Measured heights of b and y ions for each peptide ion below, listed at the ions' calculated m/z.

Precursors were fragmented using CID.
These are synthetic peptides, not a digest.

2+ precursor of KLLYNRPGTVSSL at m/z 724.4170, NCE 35
219.134 2 y2
242.186 5 b2
306.166 2 y3
355.270 11 b3
405.234 3 y4
506.282 1 y5
518.334 11 b4
522.303 6 b9++
547.285 4 y10++
563.304 11 y6
571.838 40 b10++
603.828 3 y11++
615.354 45 b11++
632.377 6 b5
658.870 45 b12++
660.356 61 y7
788.478 59 b6
816.457 24 y8
885.531 2 b7
930.500 57 y9
942.552 4 b8
1043.600 5 b9
1093.564 82 y10
1142.668 9 b10
1206.648 100 y11
1229.700 2 b11
1319.732 50 y12

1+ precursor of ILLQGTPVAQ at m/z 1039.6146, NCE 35
414.235 84 y4
468.318 9 b4
515.282 7 y5
525.340 36 b5
572.304 17 y6
626.387 26 b6
700.362 21 y7
723.440 3 b7
813.446 43 y8
822.508 41 b8
893.545 100 b9
926.531 4 y9

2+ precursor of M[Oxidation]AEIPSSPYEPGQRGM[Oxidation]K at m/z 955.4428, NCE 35
348.122 20 b3
461.206 13 b4
725.343 100 y13++
732.323 7 b7
781.885 20 y14++
789.404 87 y7
846.406 13 y15++
882.390 13 b16++
918.446 13 y8
1121.482 33 b10
1178.562 40 y10
1265.594 7 y11
1449.679 100 y13

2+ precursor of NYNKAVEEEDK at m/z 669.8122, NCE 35
262.140 10 y2
278.114 9 b2
374.672 1 y6++
391.182 7 y3
392.156 3 b3
474.238 2 y8++
520.251 73 b4
531.259 48 y9++
539.246 2 b9++
591.289 18 b5
612.791 55 y10++
649.268 70 y5
690.357 26 b6
748.336 53 y6
819.400 100 b7
947.468 1 y8
948.442 8 b8
1061.511 34 y9
1077.485 10 b9
1192.512 10 b10
1224.574 1 y10

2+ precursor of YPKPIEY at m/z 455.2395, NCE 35
182.081 51 y1
261.123 6 b2
300.181 1 b5++
311.124 5 y2
364.703 20 b6++
373.708 30 y6++
389.218 4 b3
424.208 1 y3
521.261 4 y4
599.355 27 b5
649.356 16 y5
728.398 100 b6
746.408 20 y6

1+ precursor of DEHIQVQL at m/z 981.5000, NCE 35
382.136 14 b3
487.287 4 y4
495.220 21 b4
600.372 3 y5
623.278 43 b5
722.347 100 b6
737.430 12 y6
850.405 53 b7
866.473 6 y7

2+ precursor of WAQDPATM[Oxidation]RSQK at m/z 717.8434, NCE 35
258.124 5 b2
386.182 5 b3
467.742 20 y8++
501.209 47 b4
518.305 3 y4
580.761 12 b10++
589.285 9 y10++
624.804 5 y11++
644.791 6 b11++
669.299 14 b6
766.388 3 y6
917.382 8 b8
934.477 100 y8
1049.504 9 y9
1073.483 2 b9
1160.515 3 b10
1288.574 2 b11

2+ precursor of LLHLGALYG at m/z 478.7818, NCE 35
239.103 37 y2
352.187 4 y3
359.734 2 b7++
364.234 5 b3
365.698 1 y7++
422.240 1 y8++
441.266 100 b8++
534.340 1 b5
593.329 2 y6
605.377 10 b6
718.461 69 b7
730.388 2 y7
881.524 2 b8

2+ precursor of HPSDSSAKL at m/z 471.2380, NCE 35
235.119 93 b2
260.197 14 y2
402.709 93 y8++
405.691 29 b8++
437.178 29 b4
505.298 36 y5
611.242 7 b6
620.325 7 y6
682.279 100 b7
707.357 71 y7
804.410 93 y8
810.374 14 b8

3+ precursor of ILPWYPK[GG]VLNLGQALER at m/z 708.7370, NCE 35
227.175 10 b2
673.363 40 y6
726.420 30 y12++
807.952 10 y13++
900.490 20 y8
949.518 100 y15++